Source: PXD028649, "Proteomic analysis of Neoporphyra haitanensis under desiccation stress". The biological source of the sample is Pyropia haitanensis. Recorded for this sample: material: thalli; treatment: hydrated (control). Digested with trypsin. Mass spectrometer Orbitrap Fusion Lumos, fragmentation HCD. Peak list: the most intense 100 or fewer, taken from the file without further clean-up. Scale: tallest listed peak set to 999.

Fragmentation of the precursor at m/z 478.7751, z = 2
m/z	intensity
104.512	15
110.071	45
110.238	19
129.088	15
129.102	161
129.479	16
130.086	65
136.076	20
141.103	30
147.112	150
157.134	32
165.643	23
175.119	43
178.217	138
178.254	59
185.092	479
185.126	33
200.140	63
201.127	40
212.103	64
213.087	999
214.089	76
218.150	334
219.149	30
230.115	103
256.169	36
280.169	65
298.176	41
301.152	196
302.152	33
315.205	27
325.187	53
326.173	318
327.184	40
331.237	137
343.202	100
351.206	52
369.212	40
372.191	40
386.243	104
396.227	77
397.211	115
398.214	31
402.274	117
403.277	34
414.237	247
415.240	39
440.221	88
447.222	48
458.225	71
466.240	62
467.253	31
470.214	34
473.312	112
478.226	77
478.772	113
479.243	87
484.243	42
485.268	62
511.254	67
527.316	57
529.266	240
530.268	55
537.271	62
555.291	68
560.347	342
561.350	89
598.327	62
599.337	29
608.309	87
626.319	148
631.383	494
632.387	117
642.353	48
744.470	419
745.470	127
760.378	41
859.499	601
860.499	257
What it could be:
1) PDLASAAIAK, 99%
Matched intensity: 72%
Bonds covered: 9 of 9
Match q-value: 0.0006
Peptide ends: one end was not made by the enzyme
Annotation:
y1-H2O 129.102
y1-NH3 130.086
y1 147.112
a2 185.092
y2-H2O 200.140
y2-NH3 201.127
int. ASA-H2O 212.103
b2 213.087
b2 M+1 214.089
y2 218.150
int. ASA 230.115
int. AAI 256.169
a3 298.176
int. ASAA 301.152
b3 326.173
y3 331.237
int. LASA 343.202
b4 397.211
b4 M+1 398.214
y4 402.274
y4 M+1 403.277
y5 473.312
b5 484.243
b6-H2O 537.271
y6 560.347
y6 M+1 561.350
a7 598.327
b7-H2O 608.309
b7 626.319
y7 631.383
y7 M+1 632.387
y8 744.470
y8 M+1 745.470
y9 859.499
y9 M+1 860.499